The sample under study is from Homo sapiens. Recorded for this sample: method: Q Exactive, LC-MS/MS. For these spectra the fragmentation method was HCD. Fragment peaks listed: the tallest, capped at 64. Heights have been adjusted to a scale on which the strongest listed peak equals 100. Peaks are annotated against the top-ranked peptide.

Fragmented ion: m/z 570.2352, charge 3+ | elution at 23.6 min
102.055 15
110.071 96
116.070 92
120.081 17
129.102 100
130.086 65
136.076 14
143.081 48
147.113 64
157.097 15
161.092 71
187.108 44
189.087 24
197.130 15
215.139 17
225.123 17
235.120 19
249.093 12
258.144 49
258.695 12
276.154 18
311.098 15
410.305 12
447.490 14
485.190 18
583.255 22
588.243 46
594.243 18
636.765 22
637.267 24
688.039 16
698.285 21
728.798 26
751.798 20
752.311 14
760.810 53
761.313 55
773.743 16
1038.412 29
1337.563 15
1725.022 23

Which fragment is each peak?
y1 at 147.113 | y2 at 276.154 | y4 at 583.255 | y5 at 698.285 | y9 at 1038.412 | y10++ at 588.243 | y11++ at 636.765 | y13++ at 760.810 | b2 at 189.087 | y1-H2O at 129.102 | y1-NH3 at 130.086 | y2-H2O at 258.144 | y13-H2O++ at 751.798 | a2 at 161.092 | internal PH at 235.120 | E immonium at 102.055 | H immonium at 110.071 | F immonium at 120.081 | y11++ M+1 at 637.267 | y13++ M+1 at 761.313

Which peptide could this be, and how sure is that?
STM[Oxidation]TPHGPDADC[Carbamidomethyl]FEK
Confidence: 0.99
Not ruled out: none found

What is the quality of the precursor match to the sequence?
Error -1.8 ppm vs. calculated m/z 570.2362.

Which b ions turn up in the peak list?
b2.

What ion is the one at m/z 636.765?
Peak m/z 636.765 -> y11++: the last 11 residues (PHGPDADCFEK), charge 2+.